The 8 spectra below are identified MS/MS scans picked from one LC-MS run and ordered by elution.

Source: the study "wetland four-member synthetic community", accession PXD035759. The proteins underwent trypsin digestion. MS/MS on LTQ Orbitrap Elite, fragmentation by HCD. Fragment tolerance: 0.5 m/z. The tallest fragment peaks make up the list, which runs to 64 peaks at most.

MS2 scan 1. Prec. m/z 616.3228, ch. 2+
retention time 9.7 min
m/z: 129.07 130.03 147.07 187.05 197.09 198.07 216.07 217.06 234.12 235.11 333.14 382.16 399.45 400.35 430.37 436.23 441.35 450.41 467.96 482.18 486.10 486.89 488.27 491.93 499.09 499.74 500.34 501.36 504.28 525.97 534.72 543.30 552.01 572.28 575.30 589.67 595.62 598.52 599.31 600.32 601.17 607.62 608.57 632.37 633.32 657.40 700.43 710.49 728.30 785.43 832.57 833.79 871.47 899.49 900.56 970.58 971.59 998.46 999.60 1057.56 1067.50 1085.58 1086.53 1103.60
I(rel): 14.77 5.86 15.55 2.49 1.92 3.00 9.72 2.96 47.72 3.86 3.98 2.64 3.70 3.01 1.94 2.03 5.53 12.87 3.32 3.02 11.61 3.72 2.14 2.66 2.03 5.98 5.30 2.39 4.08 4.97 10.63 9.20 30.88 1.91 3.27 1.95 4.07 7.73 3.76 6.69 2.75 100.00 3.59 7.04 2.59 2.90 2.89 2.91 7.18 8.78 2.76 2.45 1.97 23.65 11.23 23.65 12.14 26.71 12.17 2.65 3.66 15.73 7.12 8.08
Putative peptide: EGGRTVGAGNVSK
Certainty: 99%
Formula: C49H86N18O19 | Precursor error: -0.5 ppm | Bond coverage: 10 of 12 | Protein: Elongation factor Tu (tuf, B8I5N8)
Fragment matches: 607.62 prec-18(2+), 234.12 y2, 552.01 y12(2+), 998.46 b11, 899.49 b10, 970.58 y10-18, 1085.58 b12, 147.07 y1, 129.07 y1-18, 450.41 b10(2+), 999.60 b11 iso1, 900.56 b10 iso1, 216.07 a3, 785.43 b9, 728.30 b8, 1086.53 b12 iso1, 632.37 y7, 600.32 b6, 504.28 y5, 333.14 y3, 1067.50 b12-18, 575.30 y6, 710.49 b8-18, 657.40 b7, 700.43 a8, 832.57 y9, 601.17 b6 iso1, 1057.56 a12, 382.16 b4-18, 633.32 y7 iso1, 187.05 b2, 871.47 a10, 572.28 a6

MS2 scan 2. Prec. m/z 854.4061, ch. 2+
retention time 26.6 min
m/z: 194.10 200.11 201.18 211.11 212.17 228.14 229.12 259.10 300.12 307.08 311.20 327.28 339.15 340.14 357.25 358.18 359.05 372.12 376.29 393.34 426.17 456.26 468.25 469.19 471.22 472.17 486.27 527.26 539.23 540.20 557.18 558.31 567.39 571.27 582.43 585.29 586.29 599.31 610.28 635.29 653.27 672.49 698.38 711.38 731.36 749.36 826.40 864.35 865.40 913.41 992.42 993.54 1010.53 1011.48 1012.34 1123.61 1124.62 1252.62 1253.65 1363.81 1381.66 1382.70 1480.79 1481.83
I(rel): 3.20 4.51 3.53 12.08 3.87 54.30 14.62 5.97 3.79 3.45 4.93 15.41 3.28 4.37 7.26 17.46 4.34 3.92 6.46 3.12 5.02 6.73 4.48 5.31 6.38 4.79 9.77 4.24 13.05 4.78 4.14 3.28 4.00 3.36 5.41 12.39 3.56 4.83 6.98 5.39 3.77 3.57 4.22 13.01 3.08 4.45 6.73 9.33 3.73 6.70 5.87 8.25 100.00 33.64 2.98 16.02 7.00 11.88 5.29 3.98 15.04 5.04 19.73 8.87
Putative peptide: VQVEEIPSDTAYNDK
Certainty: 99%
Formula: C73H114N18O29 | Precursor error: -1.3 ppm | Bond coverage: 11 of 14 | Protein: Extracellular solute-binding protein family 1 (Ccel_3246, B8I0X9)
Fragment matches: 1010.53 y9, 228.14 b2, 1011.48 y9 iso1, 1480.79 y13, 358.18 y3-18, 1123.61 y10, 327.28 b3, 1381.66 y12, 539.23 y4, 711.38 y6, 585.29 b5, 211.11 b2-17, 1252.62 y11, 864.35 b8-18, 1481.83 y13 iso1, 993.54 y9-17, 1124.62 y10 iso1, 610.28 y5, 456.26 b4, 826.40 y7, 913.41 y8, 376.29 y3, 992.42 y9-18, 1253.65 y11 iso1, 1382.70 y12 iso1, 540.20 y4 iso1, 200.11 a2, 359.05 y3-18 iso1, 698.38 b6, 567.39 b5-18, 586.29 b5 iso1

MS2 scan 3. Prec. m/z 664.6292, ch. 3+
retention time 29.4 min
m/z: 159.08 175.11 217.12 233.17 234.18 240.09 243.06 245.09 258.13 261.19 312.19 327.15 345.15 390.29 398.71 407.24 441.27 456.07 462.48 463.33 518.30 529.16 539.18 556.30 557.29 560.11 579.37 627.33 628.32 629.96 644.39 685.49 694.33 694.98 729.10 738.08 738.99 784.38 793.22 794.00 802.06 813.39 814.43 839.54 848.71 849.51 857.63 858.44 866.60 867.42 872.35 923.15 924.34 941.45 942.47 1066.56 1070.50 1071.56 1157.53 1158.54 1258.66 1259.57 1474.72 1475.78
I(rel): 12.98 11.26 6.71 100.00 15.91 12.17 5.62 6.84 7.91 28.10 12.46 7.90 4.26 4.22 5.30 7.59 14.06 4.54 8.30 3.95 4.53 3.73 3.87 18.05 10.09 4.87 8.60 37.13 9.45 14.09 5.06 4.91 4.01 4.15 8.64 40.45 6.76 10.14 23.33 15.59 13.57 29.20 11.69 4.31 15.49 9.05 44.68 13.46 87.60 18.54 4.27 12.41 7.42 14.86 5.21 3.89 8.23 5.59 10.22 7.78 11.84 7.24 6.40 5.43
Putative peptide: FIEQSETSEQWADEHR
Certainty: 99%
Formula: C85H122N24O32 | Precursor error: +0.0 ppm | Bond coverage: 15 of 15 | Protein: Rubrerythrin (Ccel_0902, B8I8P1)
Fragment matches: 233.17 a2, 866.60 y14(2+), 857.63 y14-18(2+), 738.08 y12(2+), 627.33 y5, 813.39 y6, 261.19 b2, 556.30 y4, 941.45 y7, 629.96 y10(2+), 441.27 y3, 802.06 y13(2+), 159.08 imm W, 312.19 y2, 923.15 y15(2+), 1258.66 y10, 814.43 y6 iso1, 175.11 y1, 1157.53 y9, 628.32 y5 iso1, 579.37 y9(2+), 1070.50 y8, 1158.54 y9 iso1, 407.24 y6(2+), 1259.57 y10 iso1, 1474.72 y12, 1071.56 y8 iso1, 1475.78 y12 iso1, 942.47 y7 iso1, 685.49 y11-18(2+), 518.30 b4, 390.29 b3, 694.33 y11(2+), 539.18 y4-17

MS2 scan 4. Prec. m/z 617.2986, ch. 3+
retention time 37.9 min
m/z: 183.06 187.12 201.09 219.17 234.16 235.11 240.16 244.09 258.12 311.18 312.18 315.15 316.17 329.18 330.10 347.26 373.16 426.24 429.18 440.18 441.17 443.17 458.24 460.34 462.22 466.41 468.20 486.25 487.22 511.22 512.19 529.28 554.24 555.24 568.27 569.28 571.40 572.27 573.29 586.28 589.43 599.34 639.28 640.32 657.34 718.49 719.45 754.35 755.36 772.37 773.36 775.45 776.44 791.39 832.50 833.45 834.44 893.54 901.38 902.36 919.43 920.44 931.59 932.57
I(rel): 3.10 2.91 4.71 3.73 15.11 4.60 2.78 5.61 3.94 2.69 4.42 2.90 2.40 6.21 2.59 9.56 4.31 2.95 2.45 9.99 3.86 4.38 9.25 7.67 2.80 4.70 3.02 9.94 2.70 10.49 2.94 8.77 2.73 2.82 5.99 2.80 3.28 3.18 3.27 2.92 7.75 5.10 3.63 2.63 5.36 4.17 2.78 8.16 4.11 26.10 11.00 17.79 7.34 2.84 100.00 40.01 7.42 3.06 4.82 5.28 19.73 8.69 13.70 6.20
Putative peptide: EAEQAGADFVGGEELISK
Certainty: 99%
Formula: C79H124N20O31 | Precursor error: -0.1 ppm | Bond coverage: 14 of 17 | Protein: Large ribosomal subunit protein uL1 (rplA, B8I5M9)
Fragment matches: 832.50 y8, 833.45 y8 iso1, 772.37 b8, 919.43 b9, 775.45 y7, 234.16 y2, 931.59 y9, 773.36 b8 iso1, 511.22 b5-18, 440.18 b4-18, 347.26 y3, 458.24 b4, 529.28 b5, 920.44 b9 iso1, 754.35 b8-18, 589.43 y5, 460.34 y4, 776.44 y7 iso1, 932.57 y9 iso1, 568.27 b6-18, 657.34 b7, 901.38 b9-18, 201.09 b2, 466.41 y9(2+), 312.18 b3-18, 718.49 y6, 639.28 b7-18, 571.40 y5-18, 512.19 b5-18 iso1, 586.28 b6

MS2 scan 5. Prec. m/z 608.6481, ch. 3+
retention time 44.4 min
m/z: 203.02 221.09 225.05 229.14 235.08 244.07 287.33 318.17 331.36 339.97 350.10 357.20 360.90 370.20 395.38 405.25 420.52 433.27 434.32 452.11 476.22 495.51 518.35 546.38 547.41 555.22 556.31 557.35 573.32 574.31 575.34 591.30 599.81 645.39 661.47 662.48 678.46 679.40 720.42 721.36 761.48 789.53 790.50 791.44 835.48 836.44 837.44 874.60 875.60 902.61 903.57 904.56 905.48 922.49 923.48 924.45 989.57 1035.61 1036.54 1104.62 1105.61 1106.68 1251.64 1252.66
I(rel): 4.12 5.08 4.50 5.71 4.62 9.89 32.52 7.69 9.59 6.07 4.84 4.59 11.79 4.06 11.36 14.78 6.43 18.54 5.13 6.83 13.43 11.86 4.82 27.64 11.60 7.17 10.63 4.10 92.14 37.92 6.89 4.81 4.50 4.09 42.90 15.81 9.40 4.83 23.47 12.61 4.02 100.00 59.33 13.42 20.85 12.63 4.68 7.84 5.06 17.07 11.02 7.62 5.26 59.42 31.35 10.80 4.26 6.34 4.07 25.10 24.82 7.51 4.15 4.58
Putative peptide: RYLLDQISDFPASNGK
Certainty: 99%
Formula: C81H126N22O26 | Precursor error: +0.6 ppm | Bond coverage: 11 of 15 | Protein: Alpha-galactosidase (Ccel_1597, B8I2F6)
Fragment matches: 789.53 b6, 573.32 y6, 922.49 y9, 790.50 b6 iso1, 661.47 b5, 574.31 y6 iso1, 287.33 y6(2+), 923.48 y9 iso1, 546.38 b4, 1104.62 b9, 720.42 y7, 835.48 y8, 433.27 b3, 902.61 b7, 662.48 b5 iso1, 405.25 y4, 476.22 y5, 836.44 y8 iso1, 721.36 y7 iso1, 495.51 b8(2+), 360.90 y7(2+), 547.41 b4 iso1, 395.38 b6(2+), 903.57 b7 iso1, 556.31 y6-17, 331.36 b5(2+), 874.60 a7, 318.17 y3, 1035.61 y10, 434.32 b3 iso1, 989.57 b8, 1251.64 b10, 557.35 y6-17 iso1, 1036.54 y10 iso1, 761.48 a6

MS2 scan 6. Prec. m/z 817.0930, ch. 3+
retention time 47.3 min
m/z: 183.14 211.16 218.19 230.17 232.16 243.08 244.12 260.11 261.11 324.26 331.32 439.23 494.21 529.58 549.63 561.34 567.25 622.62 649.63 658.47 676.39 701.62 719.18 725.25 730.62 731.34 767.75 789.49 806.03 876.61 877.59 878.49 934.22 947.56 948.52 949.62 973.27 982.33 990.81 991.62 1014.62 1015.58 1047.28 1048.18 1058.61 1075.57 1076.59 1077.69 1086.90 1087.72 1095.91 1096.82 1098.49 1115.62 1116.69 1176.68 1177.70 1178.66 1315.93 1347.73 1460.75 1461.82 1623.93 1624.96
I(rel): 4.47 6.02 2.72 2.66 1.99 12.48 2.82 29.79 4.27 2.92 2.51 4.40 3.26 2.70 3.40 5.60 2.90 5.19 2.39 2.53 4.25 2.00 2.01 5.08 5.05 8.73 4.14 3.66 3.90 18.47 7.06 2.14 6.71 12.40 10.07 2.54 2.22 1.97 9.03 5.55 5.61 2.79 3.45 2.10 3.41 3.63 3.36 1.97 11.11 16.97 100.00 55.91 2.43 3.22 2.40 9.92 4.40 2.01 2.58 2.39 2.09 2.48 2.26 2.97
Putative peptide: MQPLIDKYNGLTQASLDTELAK
Certainty: 99%
Formula: C107H177N27O36S | Precursor error: +0.1 ppm | Bond coverage: 14 of 21 | Protein: S-layer domain protein (Ccel_3132, B8I097)
Fragment matches: 1095.91 y20(2+), 260.11 b2, 876.61 y8 or y16(2+), 243.08 b2-17, 947.56 y9, 1086.90 y20-18(2+), 1176.68 y11, 990.81 y18(2+), 731.34 y14(2+), 934.22 y17(2+), 561.34 y5, 1177.70 y11 iso1, 676.39 y6, 789.49 y7, 1075.57 y10, 1047.28 y19(2+), 1058.61 y10-17, 218.19 y2, 658.47 y6-18, 331.32 y3, 1623.93 y15, 1460.75 y14, 232.16 a2

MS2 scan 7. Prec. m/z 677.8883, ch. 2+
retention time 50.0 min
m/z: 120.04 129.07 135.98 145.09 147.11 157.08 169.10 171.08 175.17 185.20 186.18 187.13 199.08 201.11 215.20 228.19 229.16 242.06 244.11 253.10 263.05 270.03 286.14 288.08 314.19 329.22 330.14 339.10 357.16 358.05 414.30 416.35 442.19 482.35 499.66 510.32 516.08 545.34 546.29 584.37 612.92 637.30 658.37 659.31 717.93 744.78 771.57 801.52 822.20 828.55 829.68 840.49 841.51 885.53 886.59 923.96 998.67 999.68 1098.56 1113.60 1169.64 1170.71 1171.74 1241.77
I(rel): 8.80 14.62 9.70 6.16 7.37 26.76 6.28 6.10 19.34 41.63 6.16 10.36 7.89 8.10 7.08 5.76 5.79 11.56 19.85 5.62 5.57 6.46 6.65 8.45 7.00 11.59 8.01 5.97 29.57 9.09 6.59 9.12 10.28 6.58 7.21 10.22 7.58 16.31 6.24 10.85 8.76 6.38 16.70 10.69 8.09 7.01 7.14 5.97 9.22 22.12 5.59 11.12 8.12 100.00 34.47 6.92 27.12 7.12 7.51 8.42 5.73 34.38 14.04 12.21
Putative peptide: LAGDLGGLIEQIR
Certainty: 99%
Formula: C59H103N17O19 | Precursor error: +0.3 ppm | Bond coverage: 11 of 12 | Protein: Methyl-accepting chemotaxis protein (DVU_2738, Q727W6)
Fragment matches: 885.53 y8, 185.20 b2, 886.59 y8 iso1, 1170.71 y11, 357.16 b4, 998.67 y9, 157.08 y1-18 or a2, 828.55 y7, 175.17 y1, 658.37 y5, 545.34 y4, 1171.74 y11 iso1, 1241.77 y12, 329.22 a4, 242.06 b3, 584.37 b7, 416.35 y3, 358.05 b4 iso1, 1113.60 y10, 771.57 y6, 999.68 y9 iso1, 546.29 y4 iso1, 339.10 b4-18, 829.68 y7 iso1

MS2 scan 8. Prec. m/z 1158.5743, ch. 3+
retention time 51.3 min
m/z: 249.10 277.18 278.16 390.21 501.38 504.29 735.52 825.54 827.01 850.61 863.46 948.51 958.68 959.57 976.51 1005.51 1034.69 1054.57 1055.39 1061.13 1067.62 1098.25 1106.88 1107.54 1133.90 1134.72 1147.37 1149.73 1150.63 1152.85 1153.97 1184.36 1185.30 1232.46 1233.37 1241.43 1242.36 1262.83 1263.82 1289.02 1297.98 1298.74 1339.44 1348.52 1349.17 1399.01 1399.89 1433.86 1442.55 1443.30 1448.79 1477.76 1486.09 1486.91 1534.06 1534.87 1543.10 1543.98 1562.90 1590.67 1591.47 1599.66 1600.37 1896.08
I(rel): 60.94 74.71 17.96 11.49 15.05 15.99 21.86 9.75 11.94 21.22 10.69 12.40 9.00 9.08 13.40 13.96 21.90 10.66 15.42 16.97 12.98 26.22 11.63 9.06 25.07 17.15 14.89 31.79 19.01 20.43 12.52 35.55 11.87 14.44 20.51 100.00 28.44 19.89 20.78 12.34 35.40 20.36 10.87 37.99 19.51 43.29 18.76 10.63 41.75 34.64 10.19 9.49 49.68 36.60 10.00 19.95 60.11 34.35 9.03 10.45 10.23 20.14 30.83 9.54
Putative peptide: YLLNSSTTINTANADMNSDNAIDAIDYALLKK
Certainty: 99%
Formula: C149H241N39O54S | Precursor error: -0.6 ppm | Bond coverage: 20 of 31 | Protein: Endoglucanase F (celCCF, P37698)
Fragment matches: 1241.43 y23(2+), 277.18 b2, 249.10 a2, 1543.10 y29(2+), 1486.09 y28(2+), 1399.01 y26(2+), 1442.55 y27(2+), 1348.52 y25(2+), 1184.36 y22(2+), 1297.98 y24(2+), 1149.73 y10, 1600.37 b30(2+), 1098.25 y20(2+), 1133.90 y21(2+), 1034.69 y9, 735.52 y6, 850.61 y7, 1152.85 prec-18(3+), 1599.66 y30(2+), 1534.87 b29-18(2+), 1262.83 y11, 1150.63 y10 iso1, 504.29 b4, 501.38 y4, 976.51 b9-17, 1106.88 b21(2+), 390.21 b3, 1339.44 y25-18(2+), 863.46 b8-17, 825.54 y15(2+), 1107.54 b10, 1562.90 y14